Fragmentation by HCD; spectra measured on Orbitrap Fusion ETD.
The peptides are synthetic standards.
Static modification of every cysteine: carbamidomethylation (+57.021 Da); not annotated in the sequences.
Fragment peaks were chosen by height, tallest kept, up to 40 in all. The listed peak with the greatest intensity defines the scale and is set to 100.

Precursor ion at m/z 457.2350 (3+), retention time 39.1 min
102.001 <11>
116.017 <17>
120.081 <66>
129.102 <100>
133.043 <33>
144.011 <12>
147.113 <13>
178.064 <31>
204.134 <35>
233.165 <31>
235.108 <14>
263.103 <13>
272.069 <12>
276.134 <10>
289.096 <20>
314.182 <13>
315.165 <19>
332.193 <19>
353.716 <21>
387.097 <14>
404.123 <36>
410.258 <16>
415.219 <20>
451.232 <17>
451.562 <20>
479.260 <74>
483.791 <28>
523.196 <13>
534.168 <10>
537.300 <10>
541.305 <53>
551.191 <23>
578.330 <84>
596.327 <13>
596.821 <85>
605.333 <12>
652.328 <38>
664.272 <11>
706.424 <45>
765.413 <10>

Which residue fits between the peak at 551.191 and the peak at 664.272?
Taking the difference yields 113.081, in agreement with leucine or isoleucine (L/I), residue mass 113.084.

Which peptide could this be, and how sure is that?
CQDFLKVFQGK (confidence 0.99)

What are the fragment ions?
imm F (120.081); y_1-H2O (129.102); a_1 (133.043); y_1 (147.113); y_2 (204.134); internal DF-CO (235.108); internal DF (263.103); b_2-NH3 (272.069); internal FQ (276.134); b_2 (289.096); y_3-H2O (314.182); y_3-NH3 (315.165); y_3 (332.193); y_6 2+ (353.716); b_3-NH3 (387.097); b_3 (404.123); y_7 2+ (410.258); p-H2O 3+ (451.232); p-NH3 3+ (451.562); y_4 (479.260); y_8 2+ (483.791); a_4 (523.196); b_4-NH3 (534.168); y_9 2+ (541.305); b_4 (551.191); y_5 (578.330); y_10-H2O 2+ (596.327); y_10-NH3 2+ (596.821); y_10 2+ (605.333); b_5 (664.272); y_6 (706.424)